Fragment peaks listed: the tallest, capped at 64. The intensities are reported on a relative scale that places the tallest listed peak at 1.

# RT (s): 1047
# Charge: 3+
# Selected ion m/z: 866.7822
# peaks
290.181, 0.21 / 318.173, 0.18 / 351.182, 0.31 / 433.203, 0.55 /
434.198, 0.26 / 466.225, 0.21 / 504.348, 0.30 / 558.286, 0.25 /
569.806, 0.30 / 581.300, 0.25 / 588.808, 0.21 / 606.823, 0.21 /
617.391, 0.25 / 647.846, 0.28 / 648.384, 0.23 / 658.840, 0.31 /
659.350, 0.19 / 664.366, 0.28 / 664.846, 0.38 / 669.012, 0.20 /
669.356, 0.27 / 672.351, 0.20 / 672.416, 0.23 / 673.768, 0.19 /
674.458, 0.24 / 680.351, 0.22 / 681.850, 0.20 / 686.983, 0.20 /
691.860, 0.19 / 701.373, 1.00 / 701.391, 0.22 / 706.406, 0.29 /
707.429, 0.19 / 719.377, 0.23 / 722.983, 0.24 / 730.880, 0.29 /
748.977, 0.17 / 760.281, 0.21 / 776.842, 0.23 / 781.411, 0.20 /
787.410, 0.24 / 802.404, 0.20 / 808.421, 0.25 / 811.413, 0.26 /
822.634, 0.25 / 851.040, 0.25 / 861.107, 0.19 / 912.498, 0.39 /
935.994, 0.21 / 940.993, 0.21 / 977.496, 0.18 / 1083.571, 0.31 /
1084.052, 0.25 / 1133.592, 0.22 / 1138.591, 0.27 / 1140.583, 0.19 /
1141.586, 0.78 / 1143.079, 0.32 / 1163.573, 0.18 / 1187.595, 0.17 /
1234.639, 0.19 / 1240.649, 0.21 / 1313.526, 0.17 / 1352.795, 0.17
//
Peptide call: [+57.0215]-FLDPTGSHLITPTPSYLPFGAGPR - less likely, 35%
Measured neutral mass: 2597.325 Da
Fragment annotation:
a2: 290.181
b3: 433.203
b10^2: 569.806
y11^2: 581.300
y13^2: 680.351
y7: 701.373
b13^2: 719.377
y14^2: 730.880
y15^2: 787.410
b15-18^2: 802.404
b15^2: 811.413
p-17^3: 861.107
y17^2: 912.498
y21^2: 1083.571
b10: 1138.591

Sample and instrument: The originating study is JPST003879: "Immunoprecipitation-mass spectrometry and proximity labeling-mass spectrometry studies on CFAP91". This one is from Mus musculus. Experimental condition: method: nanoLC-MS/MS, timsTOF Pro. The digesting enzyme was trypsin.